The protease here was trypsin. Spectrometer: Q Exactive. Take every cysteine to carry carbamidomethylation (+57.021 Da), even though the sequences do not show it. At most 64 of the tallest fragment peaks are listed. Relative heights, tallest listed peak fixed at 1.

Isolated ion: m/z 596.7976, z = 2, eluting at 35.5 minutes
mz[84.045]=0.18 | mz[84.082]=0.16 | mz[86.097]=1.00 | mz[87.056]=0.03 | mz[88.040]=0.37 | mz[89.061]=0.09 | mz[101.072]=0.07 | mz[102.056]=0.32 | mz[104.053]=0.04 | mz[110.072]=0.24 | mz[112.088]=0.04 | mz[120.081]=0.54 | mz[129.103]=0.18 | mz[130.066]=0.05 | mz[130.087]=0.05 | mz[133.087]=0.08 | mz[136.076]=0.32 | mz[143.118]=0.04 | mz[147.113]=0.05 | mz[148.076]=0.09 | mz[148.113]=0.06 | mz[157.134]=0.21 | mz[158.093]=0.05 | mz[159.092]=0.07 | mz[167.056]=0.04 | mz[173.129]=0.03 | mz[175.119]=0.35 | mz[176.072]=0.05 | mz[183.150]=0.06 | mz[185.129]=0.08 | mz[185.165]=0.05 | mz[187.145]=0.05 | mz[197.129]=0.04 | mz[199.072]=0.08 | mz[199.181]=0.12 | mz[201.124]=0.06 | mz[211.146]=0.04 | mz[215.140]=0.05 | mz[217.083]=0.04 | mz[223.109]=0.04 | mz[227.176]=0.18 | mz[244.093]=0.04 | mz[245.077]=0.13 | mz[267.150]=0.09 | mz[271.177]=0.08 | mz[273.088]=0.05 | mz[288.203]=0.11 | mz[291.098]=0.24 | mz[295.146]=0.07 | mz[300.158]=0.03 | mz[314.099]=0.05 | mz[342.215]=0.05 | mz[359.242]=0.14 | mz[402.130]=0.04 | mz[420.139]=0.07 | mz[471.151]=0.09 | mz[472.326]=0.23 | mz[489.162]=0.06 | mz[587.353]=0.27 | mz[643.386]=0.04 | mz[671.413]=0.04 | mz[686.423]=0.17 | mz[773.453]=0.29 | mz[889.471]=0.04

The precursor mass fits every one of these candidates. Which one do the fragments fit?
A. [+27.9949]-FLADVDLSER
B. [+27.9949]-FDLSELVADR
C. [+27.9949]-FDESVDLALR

Best fit: C
Looking at matched b and y ions, we get 2 for A, 3 for B and 10 for C.

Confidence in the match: 0.85
Matched peaks:
84.045 imm(E-H2O)
86.097 imm(L/I)
88.040 imm(D)
102.056 imm(E)
112.088 imm(R-NH3)
120.081 imm(F)
148.076 a1
157.134 internal LA-CO
158.093 y1-NH3
175.119 y1
176.072 b1
185.129 internal LA
199.072 internal ES-H2O
217.083 internal ES
245.077 internal DE
271.177 y2-NH3
273.088 b2-H2O
288.203 y2
291.098 b2
300.158 internal DLA
342.215 y3-NH3
359.242 y3
402.130 b3-H2O
420.139 b3
472.326 y4
489.162 b4-H2O
587.353 y5
686.423 y6
773.453 y7